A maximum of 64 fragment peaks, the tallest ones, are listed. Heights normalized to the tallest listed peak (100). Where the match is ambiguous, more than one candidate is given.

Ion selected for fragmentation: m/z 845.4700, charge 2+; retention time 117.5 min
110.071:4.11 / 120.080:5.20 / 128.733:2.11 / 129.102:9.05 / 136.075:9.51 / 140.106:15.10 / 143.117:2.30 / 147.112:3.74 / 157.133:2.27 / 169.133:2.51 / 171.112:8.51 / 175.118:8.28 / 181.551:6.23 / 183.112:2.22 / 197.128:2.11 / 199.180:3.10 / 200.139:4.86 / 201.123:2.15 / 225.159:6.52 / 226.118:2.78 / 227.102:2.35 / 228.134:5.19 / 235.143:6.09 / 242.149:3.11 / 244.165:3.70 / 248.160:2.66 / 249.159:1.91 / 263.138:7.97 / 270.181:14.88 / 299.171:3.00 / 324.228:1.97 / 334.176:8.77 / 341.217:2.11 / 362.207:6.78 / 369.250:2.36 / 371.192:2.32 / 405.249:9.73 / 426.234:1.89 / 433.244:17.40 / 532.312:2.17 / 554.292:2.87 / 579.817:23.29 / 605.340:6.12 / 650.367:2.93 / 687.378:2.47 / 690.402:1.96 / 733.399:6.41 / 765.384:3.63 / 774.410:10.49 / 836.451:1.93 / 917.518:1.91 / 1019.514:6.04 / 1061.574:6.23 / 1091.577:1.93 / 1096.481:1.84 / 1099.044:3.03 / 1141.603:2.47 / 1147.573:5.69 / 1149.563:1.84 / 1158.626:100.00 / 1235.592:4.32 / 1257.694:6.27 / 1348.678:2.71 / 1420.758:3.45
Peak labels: 120.080 (imm. F) | 136.075 (imm. Y) | 143.117 (a2) | 169.133 (internal VP-CO) | 171.112 (b2) | 175.118 (y1) | 197.128 (internal VP) | 226.118 (internal GAP) | 235.143 (internal VY-CO) | 242.149 (internal K[Propionyl]G) | 263.138 (internal VY) | 270.181 (b3) | 334.176 (internal AVY) | 362.207 (internal VYV) | 405.249 (a4) | 426.234 (internal PGSK[Propionyl]) | 433.244 (b4) | 532.312 (b5) | 554.292 (internal PGSK[Propionyl]GA) | 579.817 (y11²⁺) | 605.340 (y5) | 733.399 (y7) | 917.518 (y8) | 1061.574 (y10) | 1141.603 (y11-NH3) | 1158.626 (y11) | 1257.694 (y12) | 1420.758 (y13)
Match: VAVYVPGSK[Propionyl]GAPSFVR
Probability correct: 90%
Chemical formula: C79H124N20O21 | Mass error: +0.3 ppm | Protein's organism: Homo sapiens | Precursor neutral mass: 1688.925 Da

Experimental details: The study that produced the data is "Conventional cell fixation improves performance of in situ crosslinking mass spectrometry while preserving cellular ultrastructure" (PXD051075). The study covers Escherichia coli and Homo sapiens. The digesting enzyme was trypsin. How were the spectra acquired? On Orbitrap Eclipse, using HCD.